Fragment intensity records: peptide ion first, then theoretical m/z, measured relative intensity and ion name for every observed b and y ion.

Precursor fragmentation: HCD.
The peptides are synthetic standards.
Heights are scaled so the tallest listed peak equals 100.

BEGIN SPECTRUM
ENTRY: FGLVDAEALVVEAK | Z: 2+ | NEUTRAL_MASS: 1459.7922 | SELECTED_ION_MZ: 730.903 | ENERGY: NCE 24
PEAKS
m/z:147.113; ab:6; ion:y1 | m/z:205.097; ab:18; ion:b2 | m/z:218.150; ab:10; ion:y2 | m/z:318.181; ab:68; ion:b3 | m/z:347.193; ab:13; ion:y3 | m/z:417.250; ab:24; ion:b4 | m/z:446.261; ab:17; ion:y4 | m/z:532.277; ab:13; ion:b5 |
m/z:545.329; ab:13; ion:y5 | m/z:572.316; ab:5; ion:y11++ | m/z:603.314; ab:5; ion:b6 | m/z:628.858; ab:4; ion:y12++ | m/z:658.413; ab:11; ion:y6 | m/z:729.451; ab:20; ion:y7 | m/z:732.356; ab:4; ion:b7 | m/z:803.393; ab:5; ion:b8 |
m/z:858.493; ab:29; ion:y8 | m/z:916.477; ab:7; ion:b9 | m/z:929.530; ab:31; ion:y9 | m/z:1015.546; ab:7; ion:b10 | m/z:1044.557; ab:100; ion:y10 | m/z:1114.614; ab:3; ion:b11 | m/z:1143.626; ab:43; ion:y11 | m/z:1256.710; ab:2; ion:y12 |
m/z:1313.731; ab:4; ion:y13
END SPECTRUM

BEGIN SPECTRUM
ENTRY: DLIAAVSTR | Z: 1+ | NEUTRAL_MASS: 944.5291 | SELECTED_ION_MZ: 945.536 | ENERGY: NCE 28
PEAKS
m/z:175.119; ab:22; ion:y1 | m/z:229.118; ab:3; ion:b2 | m/z:276.167; ab:4; ion:y2 | m/z:342.202; ab:10; ion:b3 | m/z:363.199; ab:4; ion:y3 | m/z:413.239; ab:15; ion:b4 | m/z:462.267; ab:3; ion:y4 | m/z:484.277; ab:40; ion:b5 |
m/z:583.345; ab:22; ion:b6 | m/z:604.341; ab:4; ion:y6 | m/z:670.377; ab:4; ion:b7 | m/z:717.425; ab:3; ion:y7 | m/z:830.509; ab:100; ion:y8
END SPECTRUM

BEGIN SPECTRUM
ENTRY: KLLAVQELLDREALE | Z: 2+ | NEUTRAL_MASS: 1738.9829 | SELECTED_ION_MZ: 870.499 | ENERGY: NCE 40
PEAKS
m/z:148.060; ab:6; ion:y1 | m/z:242.186; ab:22; ion:b2 | m/z:261.145; ab:7; ion:y2 | m/z:355.270; ab:29; ion:b3 | m/z:426.307; ab:31; ion:b4 | m/z:525.376; ab:15; ion:b5 | m/z:617.325; ab:100; ion:y5 | m/z:732.352; ab:23; ion:y6 |
m/z:782.477; ab:2; ion:b7 | m/z:845.436; ab:26; ion:y7 | m/z:958.520; ab:56; ion:y8 | m/z:1087.563; ab:40; ion:y9 | m/z:1215.622; ab:62; ion:y10 | m/z:1314.690; ab:41; ion:y11 | m/z:1385.727; ab:43; ion:y12 | m/z:1498.811; ab:24; ion:y13 |
m/z:1611.895; ab:4; ion:y14
END SPECTRUM

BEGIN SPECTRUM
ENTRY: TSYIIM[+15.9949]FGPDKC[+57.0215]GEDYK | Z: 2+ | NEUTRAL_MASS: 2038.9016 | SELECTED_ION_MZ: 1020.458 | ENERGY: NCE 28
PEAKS
m/z:147.113; ab:15; ion:y1 | m/z:310.176; ab:100; ion:y2 | m/z:352.150; ab:54; ion:b3 | m/z:425.203; ab:14; ion:y3 | m/z:465.234; ab:53; ion:b4 | m/z:578.318; ab:15; ion:b5 | m/z:611.267; ab:9; ion:y5 | m/z:725.354; ab:8; ion:b6 |
m/z:731.802; ab:6; ion:y12++ | m/z:771.298; ab:17; ion:y6 | m/z:788.345; ab:32; ion:y13++ | m/z:844.887; ab:23; ion:y14++ | m/z:865.874; ab:16; ion:b15++ | m/z:872.422; ab:11; ion:b7 | m/z:899.393; ab:27; ion:y7 | m/z:926.418; ab:26; ion:y15++ |
m/z:929.444; ab:4; ion:b8 | m/z:1111.472; ab:34; ion:y9 | m/z:1168.494; ab:59; ion:y10 | m/z:1315.562; ab:44; ion:y11 | m/z:1462.598; ab:28; ion:y12 | m/z:1575.682; ab:14; ion:y13 | m/z:1730.740; ab:17; ion:b15
END SPECTRUM

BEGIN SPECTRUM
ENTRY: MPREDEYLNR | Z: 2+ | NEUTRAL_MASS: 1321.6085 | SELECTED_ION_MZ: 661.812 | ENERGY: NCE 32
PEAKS
m/z:175.119; ab:100; ion:y1 | m/z:289.162; ab:21; ion:y2 | m/z:402.246; ab:10; ion:y3 | m/z:514.244; ab:6; ion:b4 | m/z:547.765; ab:48; ion:y8++ | m/z:565.309; ab:53; ion:y4 | m/z:596.291; ab:31; ion:y9++ | m/z:629.271; ab:94; ion:b5 |
m/z:694.352; ab:86; ion:y5 | m/z:758.314; ab:48; ion:b6 | m/z:809.379; ab:21; ion:y6 | m/z:921.377; ab:55; ion:b7 | m/z:938.421; ab:44; ion:y7 | m/z:1034.461; ab:39; ion:b8 | m/z:1148.504; ab:46; ion:b9
END SPECTRUM

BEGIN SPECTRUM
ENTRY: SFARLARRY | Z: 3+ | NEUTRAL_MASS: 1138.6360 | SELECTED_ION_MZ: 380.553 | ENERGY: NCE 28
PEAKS
m/z:182.081; ab:13; ion:y1 | m/z:235.108; ab:90; ion:b2 | m/z:338.182; ab:23; ion:y2 | m/z:339.706; ab:40; ion:y5++ | m/z:401.738; ab:26; ion:b7++ | m/z:453.275; ab:100; ion:y7++ | m/z:462.246; ab:13; ion:b4 | m/z:479.788; ab:15; ion:b8++ |
m/z:526.809; ab:42; ion:y8++
END SPECTRUM

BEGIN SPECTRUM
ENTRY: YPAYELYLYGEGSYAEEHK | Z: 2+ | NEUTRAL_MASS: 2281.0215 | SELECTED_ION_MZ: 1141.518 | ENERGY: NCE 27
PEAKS
m/z:147.113; ab:3; ion:y1 | m/z:261.123; ab:12; ion:b2 | m/z:284.172; ab:23; ion:y2 | m/z:332.160; ab:37; ion:b3 | m/z:413.214; ab:7; ion:y3 | m/z:495.224; ab:16; ion:b4 | m/z:542.257; ab:12; ion:y4 | m/z:613.294; ab:8; ion:y5 |
m/z:624.266; ab:33; ion:b5 | m/z:737.350; ab:68; ion:b6 | m/z:776.357; ab:6; ion:y6 | m/z:863.389; ab:10; ion:y7 | m/z:900.414; ab:40; ion:b7 | m/z:920.411; ab:31; ion:y8 | m/z:975.941; ab:13; ion:y16++ | m/z:1011.460; ab:7; ion:y17++ |
m/z:1013.498; ab:46; ion:b8 | m/z:1049.453; ab:15; ion:y9 | m/z:1059.986; ab:20; ion:y18++ | m/z:1068.465; ab:15; ion:b18++ | m/z:1106.475; ab:100; ion:y10 | m/z:1176.561; ab:23; ion:b9 | m/z:1269.538; ab:94; ion:y11 | m/z:1362.625; ab:7; ion:b11 |
m/z:1382.622; ab:62; ion:y12 | m/z:1545.686; ab:58; ion:y13 | m/z:1658.770; ab:26; ion:y14 | m/z:1787.812; ab:21; ion:y15 | m/z:1950.876; ab:9; ion:y16
END SPECTRUM

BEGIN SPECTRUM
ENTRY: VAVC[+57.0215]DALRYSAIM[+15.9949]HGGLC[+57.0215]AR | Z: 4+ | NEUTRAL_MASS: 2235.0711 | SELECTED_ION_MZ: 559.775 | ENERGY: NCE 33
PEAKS
m/z:171.113; ab:96; ion:b2 | m/z:175.119; ab:17; ion:y1 | m/z:246.156; ab:5; ion:y2 | m/z:270.181; ab:6; ion:b3 | m/z:385.690; ab:61; ion:y7++ | m/z:406.187; ab:6; ion:y3 | m/z:459.208; ab:23; ion:y8++ | m/z:519.271; ab:10; ion:y4 |
m/z:564.620; ab:16; ion:y15+++ | m/z:576.292; ab:30; ion:y5 | m/z:594.784; ab:5; ion:y11++ | m/z:602.963; ab:25; ion:y16+++ | m/z:633.314; ab:100; ion:y6 | m/z:656.306; ab:96; ion:y17+++ | m/z:676.316; ab:6; ion:y12++ | m/z:689.329; ab:100; ion:y18+++ |
m/z:713.008; ab:80; ion:y19+++ | m/z:754.366; ab:9; ion:y13++ | m/z:770.373; ab:57; ion:y7 | m/z:903.941; ab:12; ion:y16++ | m/z:917.408; ab:7; ion:y8 | m/z:983.956; ab:13; ion:y17++
END SPECTRUM

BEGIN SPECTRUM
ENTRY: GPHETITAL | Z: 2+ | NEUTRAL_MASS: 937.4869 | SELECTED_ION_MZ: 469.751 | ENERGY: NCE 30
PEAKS
m/z:132.102; ab:100; ion:y1 | m/z:155.081; ab:3; ion:b2 | m/z:203.139; ab:63; ion:y2 | m/z:292.140; ab:7; ion:b3 | m/z:368.685; ab:8; ion:b7++ | m/z:404.203; ab:11; ion:b8++ | m/z:421.183; ab:16; ion:b4 | m/z:441.240; ab:4; ion:y8++ |
m/z:522.231; ab:17; ion:b5 | m/z:635.315; ab:24; ion:b6 | m/z:736.362; ab:33; ion:b7 | m/z:807.400; ab:57; ion:b8
END SPECTRUM